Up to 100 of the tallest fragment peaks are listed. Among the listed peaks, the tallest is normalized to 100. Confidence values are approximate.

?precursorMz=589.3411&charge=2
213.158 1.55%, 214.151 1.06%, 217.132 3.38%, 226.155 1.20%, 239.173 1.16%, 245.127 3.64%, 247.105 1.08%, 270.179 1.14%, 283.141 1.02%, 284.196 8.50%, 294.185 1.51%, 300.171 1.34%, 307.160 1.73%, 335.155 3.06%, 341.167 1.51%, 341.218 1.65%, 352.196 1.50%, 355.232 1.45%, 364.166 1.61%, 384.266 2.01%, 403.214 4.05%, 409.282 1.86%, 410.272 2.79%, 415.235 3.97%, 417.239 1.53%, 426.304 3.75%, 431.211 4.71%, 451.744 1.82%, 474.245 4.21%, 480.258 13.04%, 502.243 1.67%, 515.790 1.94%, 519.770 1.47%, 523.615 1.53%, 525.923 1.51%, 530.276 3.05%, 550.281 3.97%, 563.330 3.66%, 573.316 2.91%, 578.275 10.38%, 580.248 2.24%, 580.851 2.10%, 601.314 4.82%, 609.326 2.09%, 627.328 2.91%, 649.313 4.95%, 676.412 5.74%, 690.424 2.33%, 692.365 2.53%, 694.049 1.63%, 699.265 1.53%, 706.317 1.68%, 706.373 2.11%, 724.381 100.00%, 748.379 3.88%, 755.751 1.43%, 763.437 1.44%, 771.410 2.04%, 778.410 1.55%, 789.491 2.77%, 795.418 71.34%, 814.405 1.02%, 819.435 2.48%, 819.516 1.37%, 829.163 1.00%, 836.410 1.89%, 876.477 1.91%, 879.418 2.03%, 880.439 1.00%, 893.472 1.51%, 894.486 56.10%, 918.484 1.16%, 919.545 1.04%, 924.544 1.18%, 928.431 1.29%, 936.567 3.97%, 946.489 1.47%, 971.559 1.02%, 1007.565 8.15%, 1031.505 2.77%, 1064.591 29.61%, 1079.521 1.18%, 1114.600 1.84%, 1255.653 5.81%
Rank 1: LGIVAPFWFK
Estimated confidence: 99%
Mods: none; Mass error: -1.6 ppm; Intensity explained: 68%; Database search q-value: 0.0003; Protein: Enoyl-CoA delta isomerase 1, mitochondrial (Eci1, P42125); Cleavage: one end was not made by the enzyme; Order taken from the database: W8-K10
Fragment annotation: 480.258 = y(3) | 627.328 = y(4) | 724.381 = y(5) | 795.418 = y(6) | 894.486 = y(7) | 1007.565 = y(8) | 1064.591 = y(9) | 284.196 = b(3) | 213.158 = int. IV | 217.132 = int. PF-CO | 245.127 = int. PF | 270.179 = int. GIV | 341.218 = int. GIVA | 415.235 = int. VAPF | 502.243 = int. APFW | 578.275 = int. PFWF

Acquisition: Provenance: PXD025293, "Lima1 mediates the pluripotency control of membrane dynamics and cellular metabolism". The analysed material came from Mus musculus. Proximity-biotinylated lysates (1 mg) digested with LysC/trypsin; biotinylated peptides enriched with anti-biotin antibody beads; C18 Stage tips; nanoElute C18 90 min gradient; timsTOF Pro positive mode PASEF. Recorded for this sample: treatment: proximity-dependent biotinylation of Lima1 interactors; extract: anti-biotin antibody enrichment of biotinylated peptides. Protein digestion was performed with trypsin. Measurements were performed with timsTOF Pro as the instrument. Processing: isotope clusters collapsed and converted to charge 1; other peaks left as measured.